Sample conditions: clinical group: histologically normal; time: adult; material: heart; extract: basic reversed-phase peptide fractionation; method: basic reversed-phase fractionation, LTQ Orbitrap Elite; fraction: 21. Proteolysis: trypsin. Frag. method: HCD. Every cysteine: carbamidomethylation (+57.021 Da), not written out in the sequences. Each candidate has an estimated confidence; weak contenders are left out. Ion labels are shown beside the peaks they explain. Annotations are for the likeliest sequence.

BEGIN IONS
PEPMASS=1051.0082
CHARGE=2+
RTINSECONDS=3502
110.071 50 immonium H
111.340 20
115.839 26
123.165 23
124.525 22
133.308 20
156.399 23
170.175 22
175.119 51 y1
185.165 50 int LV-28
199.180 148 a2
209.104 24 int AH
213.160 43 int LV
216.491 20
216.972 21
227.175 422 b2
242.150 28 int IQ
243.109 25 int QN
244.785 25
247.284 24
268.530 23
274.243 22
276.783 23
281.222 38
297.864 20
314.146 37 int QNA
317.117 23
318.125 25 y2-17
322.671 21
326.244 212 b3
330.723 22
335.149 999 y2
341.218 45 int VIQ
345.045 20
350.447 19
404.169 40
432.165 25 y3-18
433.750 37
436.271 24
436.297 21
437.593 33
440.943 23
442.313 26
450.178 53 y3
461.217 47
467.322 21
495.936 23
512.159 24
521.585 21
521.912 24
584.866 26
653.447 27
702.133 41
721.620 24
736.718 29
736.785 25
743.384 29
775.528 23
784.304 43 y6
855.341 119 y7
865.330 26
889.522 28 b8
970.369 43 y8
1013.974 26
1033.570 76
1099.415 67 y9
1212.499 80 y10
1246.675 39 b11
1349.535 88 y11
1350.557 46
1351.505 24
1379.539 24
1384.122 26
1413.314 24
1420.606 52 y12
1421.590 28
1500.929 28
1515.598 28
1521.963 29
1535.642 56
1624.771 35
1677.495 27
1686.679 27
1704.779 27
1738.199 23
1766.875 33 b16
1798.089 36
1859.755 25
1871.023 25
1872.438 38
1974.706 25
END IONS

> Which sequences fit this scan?
ILVIQNAHLEDAGNYN[+0.9840]CR
Reliability: 0.99

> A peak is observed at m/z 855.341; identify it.
Peak at m/z 855.341, assigned y7: the last 7 residues (AGNYNCR), charge 1+.

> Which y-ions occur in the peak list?
y1, y2, y3, y6, y7, y8, y9, y10, y11 and y12.

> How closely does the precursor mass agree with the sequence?
With a calculated m/z of 1051.0102, the error comes to -1.9 ppm.

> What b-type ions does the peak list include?
b2, b3, b8, b11 and b16.